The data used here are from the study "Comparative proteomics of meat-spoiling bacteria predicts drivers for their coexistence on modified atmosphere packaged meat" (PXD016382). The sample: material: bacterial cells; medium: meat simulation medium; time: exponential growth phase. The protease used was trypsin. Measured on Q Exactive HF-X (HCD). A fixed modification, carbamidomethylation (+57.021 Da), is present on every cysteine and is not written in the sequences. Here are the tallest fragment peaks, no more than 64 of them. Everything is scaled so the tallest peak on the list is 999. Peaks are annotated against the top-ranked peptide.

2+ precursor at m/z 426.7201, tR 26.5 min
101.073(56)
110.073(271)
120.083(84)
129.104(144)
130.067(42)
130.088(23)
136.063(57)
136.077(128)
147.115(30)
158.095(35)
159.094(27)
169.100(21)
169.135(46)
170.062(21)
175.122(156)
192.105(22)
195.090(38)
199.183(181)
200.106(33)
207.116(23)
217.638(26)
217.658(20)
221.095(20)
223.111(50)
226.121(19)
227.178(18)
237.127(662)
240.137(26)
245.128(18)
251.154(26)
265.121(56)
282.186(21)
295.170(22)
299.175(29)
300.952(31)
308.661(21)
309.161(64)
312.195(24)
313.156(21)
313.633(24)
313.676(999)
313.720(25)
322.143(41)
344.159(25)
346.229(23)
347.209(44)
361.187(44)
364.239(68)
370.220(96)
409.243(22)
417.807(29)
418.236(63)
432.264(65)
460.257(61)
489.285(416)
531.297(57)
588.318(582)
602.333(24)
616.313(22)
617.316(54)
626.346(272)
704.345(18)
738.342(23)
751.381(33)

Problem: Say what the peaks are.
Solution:
136.08  immonium Y
158.10  y1-NH3
175.12  y1
237.13  a2
265.12  b2
299.18  internal GAVA
322.14  b3
344.16  y3-NH3
361.19  y3
460.26  y4
531.30  y5
588.32  y6
751.38  y7

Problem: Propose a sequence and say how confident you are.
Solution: TYGAVADR
Confidence: very strong
Runners-up: none close

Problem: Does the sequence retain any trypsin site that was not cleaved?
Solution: No missed cleavages.

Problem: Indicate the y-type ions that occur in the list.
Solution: y1, y3, y4, y5, y6 and y7.